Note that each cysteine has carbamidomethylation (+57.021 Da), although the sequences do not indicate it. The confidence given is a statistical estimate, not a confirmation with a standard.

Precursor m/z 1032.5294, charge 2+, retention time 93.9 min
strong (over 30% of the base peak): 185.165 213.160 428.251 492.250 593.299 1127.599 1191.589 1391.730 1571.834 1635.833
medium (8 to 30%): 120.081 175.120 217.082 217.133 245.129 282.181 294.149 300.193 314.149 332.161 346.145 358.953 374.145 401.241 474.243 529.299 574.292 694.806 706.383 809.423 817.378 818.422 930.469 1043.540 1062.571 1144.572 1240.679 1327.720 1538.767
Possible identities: {"LVSEPFSIENELLTPTM[Oxidation]K": "99%"}
Chemical formula: C92H150N20O31S
Monoisotopic mass: 2063.0497 Da
Precursor mass error: -2.6 ppm
Explained intensity: 83%
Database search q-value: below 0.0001
Protein: Long-chain fatty acid CoA ligase, putative (TGME49_243800, S8FA45)
Residues: 712-729
Annotated peaks:
294.149 → y2
492.250 → y4
593.299 → y5
706.383 → y6
1191.589 → y10
1538.767 → y13
1635.833 → y14
818.422 → y14^2
213.160 → b2
300.193 → b3
428.251 → y4-64
474.243 → y4-18
529.299 → y5-64
1127.599 → y10-64
1240.679 → y11-64
1327.720 → y12-64
1571.834 → y14-64
809.423 → y14-18^2
282.181 → b3-18
185.165 → a2
217.082 → SE internal
217.133 → PF-28 internal
245.129 → PF internal
314.149 → PFS-18 internal
332.161 → PFS internal
346.145 → PTM[Oxidation] internal
574.292 → PFSIE internal
120.081 → imm. F

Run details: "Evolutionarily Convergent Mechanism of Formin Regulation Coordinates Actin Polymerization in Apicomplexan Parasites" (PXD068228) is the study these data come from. Sample organism: Toxoplasma gondii ME49. The proteins had been digested by trypsin. Instrument of acquisition: Orbitrap Eclipse.